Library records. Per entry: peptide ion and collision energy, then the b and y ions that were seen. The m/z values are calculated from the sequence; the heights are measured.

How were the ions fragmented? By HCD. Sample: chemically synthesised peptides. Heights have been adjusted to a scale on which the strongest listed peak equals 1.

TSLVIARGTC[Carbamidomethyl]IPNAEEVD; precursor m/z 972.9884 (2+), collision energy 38
<peaks>
1172.646=1.00 [b_11]
1059.562=0.81 [b_10]
302.171=0.48 [b_3]
401.239=0.31 [b_4]
741.462=0.23 [b_7]
233.113=0.23 [y_2]
134.045=0.21 [y_1]
1383.741=0.19 [b_13]
189.087=0.18 [b_2]
899.531=0.12 [b_9]
773.331=0.12 [y_7]
514.324=0.11 [b_5]
1583.821=0.07 [b_15]
1431.653=0.06 [y_13]
798.483=0.06 [b_8]
1544.737=0.05 [y_14]
1712.864=0.05 [b_16]
1360.616=0.04 [y_12]
1269.698=0.04 [b_12]
</peaks>

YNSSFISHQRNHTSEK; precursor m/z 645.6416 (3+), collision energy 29
<peaks>
829.406=1.00 [y_14^2]
886.427=0.45 [y_15^2]
278.114=0.32 [b_2]
785.890=0.24 [y_13^2]
742.374=0.23 [y_12^2]
668.839=0.19 [y_11^2]
612.297=0.15 [y_10^2]
147.113=0.12 [y_1]
363.187=0.05 [y_3]
365.146=0.05 [b_3]
568.781=0.04 [y_9^2]
</peaks>

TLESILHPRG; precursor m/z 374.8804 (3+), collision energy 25
<peaks>
329.193=1.00 [y_3]
466.252=0.92 [y_4]
579.336=0.66 [y_5]
454.751=0.50 [y_8^2]
446.250=0.39 [b_8^2]
215.139=0.36 [b_2]
390.230=0.34 [y_7^2]
779.452=0.22 [y_7]
233.630=0.21 [y_4^2]
290.172=0.20 [y_5^2]
511.293=0.14 [y_9^2]
692.420=0.14 [y_6]
346.714=0.13 [y_6^2]
908.495=0.04 [y_8]
232.140=0.04 [y_2]
431.214=0.02 [b_4]
344.182=0.01 [b_3]
891.493=0.01 [b_8]
544.298=0.01 [b_5]
397.724=0.01 [b_7^2]
</peaks>

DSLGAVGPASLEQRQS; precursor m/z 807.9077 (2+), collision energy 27
<peaks>
1072.538=1.00 [y_10]
1015.517=0.48 [y_9]
444.209=0.35 [b_5]
1171.607=0.23 [y_11]
543.277=0.17 [b_6]
847.427=0.11 [y_7]
373.172=0.11 [b_4]
647.311=0.10 [y_5]
600.299=0.09 [b_7]
508.262=0.09 [y_9^2]
518.268=0.09 [y_4]
536.773=0.08 [y_10^2]
586.307=0.07 [y_11^2]
760.395=0.07 [y_6]
390.210=0.06 [y_3]
1299.665=0.06 [y_13]
650.336=0.04 [y_13^2]
706.878=0.03 [y_14^2]
1242.644=0.03 [y_12]
621.826=0.03 [y_12^2]
203.066=0.02 [b_2]
918.464=0.02 [y_8]
768.389=0.02 [b_9]
316.150=0.02 [b_3]
968.505=0.02 [b_11]
234.108=0.02 [y_2]
755.386=0.01 [b_15^2]
750.394=0.01 [y_15^2]
1381.707=0.01 [b_14]
</peaks>

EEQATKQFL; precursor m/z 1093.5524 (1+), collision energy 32
<peaks>
815.389=1.00 [b_7]
535.324=0.53 [y_4]
458.188=0.50 [b_4]
387.151=0.49 [b_3]
962.458=0.49 [b_8]
636.372=0.38 [y_5]
559.236=0.29 [b_5]
687.331=0.22 [b_6]
</peaks>

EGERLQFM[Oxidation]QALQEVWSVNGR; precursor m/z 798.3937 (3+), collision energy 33
<peaks>
718.363=1.00 [y_6]
532.284=0.47 [y_5]
817.432=0.39 [y_7]
946.474=0.35 [y_8]
1074.533=0.34 [y_9]
603.782=0.30 [b_10^2]
713.358=0.21 [b_6]
568.264=0.19 [b_9^2]
1187.617=0.18 [y_10]
860.426=0.16 [b_7]
1007.461=0.16 [b_8]
1206.557=0.16 [b_10]
346.183=0.12 [y_3]
445.252=0.12 [y_4]
504.234=0.12 [b_8^2]
175.119=0.12 [y_1]
1319.641=0.10 [b_11]
788.875=0.09 [b_13^2]
1135.520=0.06 [b_9]
357.182=0.06 [b_6^2]
1258.654=0.05 [y_11]
232.140=0.05 [y_2]
585.299=0.04 [b_5]
660.324=0.04 [b_11^2]
430.717=0.04 [b_7^2]
187.071=0.03 [b_2]
1386.712=0.03 [y_12]
724.354=0.02 [b_12^2]
359.685=0.02 [y_6^2]
</peaks>

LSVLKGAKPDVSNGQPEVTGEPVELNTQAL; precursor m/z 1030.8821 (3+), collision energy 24
<peaks>
747.917=1.00 [b_15^2]
1054.055=0.95 [b_21^2]
984.536=0.53 [y_9]
910.499=0.36 [b_18^2]
1216.637=0.34 [b_24^2]
1152.116=0.32 [b_23^2]
1494.828=0.23 [b_15]
203.139=0.22 [y_2]
669.429=0.20 [b_7]
1596.812=0.20 [y_15]
1330.201=0.19 [b_26^2]
860.965=0.19 [b_17^2]
1273.179=0.18 [b_25^2]
797.524=0.17 [b_8]
300.192=0.16 [b_3]
331.198=0.16 [y_3]
1445.761=0.15 [y_28^2]
961.023=0.15 [b_19^2]
887.483=0.14 [y_8]
432.245=0.14 [y_4]
413.276=0.13 [b_4]
1271.648=0.12 [y_12]
1380.724=0.12 [b_27^2]
546.288=0.11 [y_5]
788.415=0.10 [y_7]
132.102=0.10 [y_1]
1170.600=0.10 [y_11]
989.534=0.07 [b_20^2]
659.372=0.07 [y_6]
683.888=0.06 [b_14^2]
1108.672=0.06 [b_11]
</peaks>

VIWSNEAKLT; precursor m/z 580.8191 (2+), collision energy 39
<peaks>
361.245=1.00 [y_3]
213.160=0.90 [b_2]
432.282=0.52 [y_4]
762.399=0.47 [y_7]
120.066=0.43 [y_1]
675.367=0.33 [y_6]
233.150=0.33 [y_2]
948.479=0.30 [y_8]
561.324=0.18 [y_5]
800.394=0.10 [b_7]
486.271=0.09 [b_4]
399.239=0.08 [b_3]
</peaks>

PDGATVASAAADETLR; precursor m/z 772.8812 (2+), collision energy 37
<peaks>
1004.501=1.00 [y_10]
270.108=0.81 [b_3]
933.464=0.57 [y_9]
518.293=0.54 [y_4]
175.119=0.47 [y_1]
341.146=0.46 [b_4]
213.087=0.45 [b_2]
1103.569=0.38 [y_11]
1204.617=0.31 [y_12]
775.394=0.30 [y_7]
846.432=0.27 [y_8]
442.193=0.19 [b_5]
1332.675=0.16 [y_14]
389.251=0.15 [y_3]
704.357=0.14 [y_6]
1447.702=0.12 [y_15]
633.320=0.11 [y_5]
288.203=0.09 [y_2]
541.262=0.04 [b_6]
1275.654=0.04 [y_13]
</peaks>

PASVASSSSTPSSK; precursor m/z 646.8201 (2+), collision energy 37
<peaks>
418.230=1.00 [y_4]
256.129=0.56 [b_3]
169.097=0.50 [b_2]
938.443=0.44 [y_10]
867.405=0.32 [y_9]
1124.543=0.20 [y_12]
780.373=0.15 [y_8]
1195.580=0.12 [y_13]
519.277=0.12 [y_5]
355.198=0.11 [b_4]
234.145=0.11 [y_2]
693.341=0.11 [y_7]
1037.511=0.08 [y_11]
606.309=0.07 [y_6]
321.177=0.06 [y_3]
426.235=0.04 [b_5]
147.113=0.03 [y_1]
513.267=0.01 [b_6]
875.411=0.01 [b_10]
</peaks>